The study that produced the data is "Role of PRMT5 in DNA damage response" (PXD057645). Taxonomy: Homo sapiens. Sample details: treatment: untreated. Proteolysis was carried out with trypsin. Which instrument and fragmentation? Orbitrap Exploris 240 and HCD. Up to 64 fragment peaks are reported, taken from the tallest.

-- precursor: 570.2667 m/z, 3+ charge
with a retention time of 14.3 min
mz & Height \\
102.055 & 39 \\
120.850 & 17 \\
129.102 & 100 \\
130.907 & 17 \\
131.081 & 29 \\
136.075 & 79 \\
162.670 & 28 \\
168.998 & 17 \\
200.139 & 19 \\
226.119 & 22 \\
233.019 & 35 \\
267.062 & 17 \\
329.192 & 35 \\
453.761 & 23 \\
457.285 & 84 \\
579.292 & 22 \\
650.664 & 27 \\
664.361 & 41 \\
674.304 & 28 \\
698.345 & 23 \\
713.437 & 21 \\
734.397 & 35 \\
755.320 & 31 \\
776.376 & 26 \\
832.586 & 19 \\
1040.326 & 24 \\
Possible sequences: {"KASGSENEGDYNPGRK": "90%"}
Modified residues: none | Elemental formula: C69H109N23O28 | Monoisotopic mass: 1707.7812 Da | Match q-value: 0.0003 | Order taken from the database: K1-A2, S3-N7, E8-D10, Y11-N12, P13-K16
Fragment annotation: {"y4": 457.29, "y6": 734.40, "y14++": 755.32, "b2": 200.14, "b7": 674.30, "y1-H2O": 129.10, "immonium E": 102.06, "immonium Y": 136.08}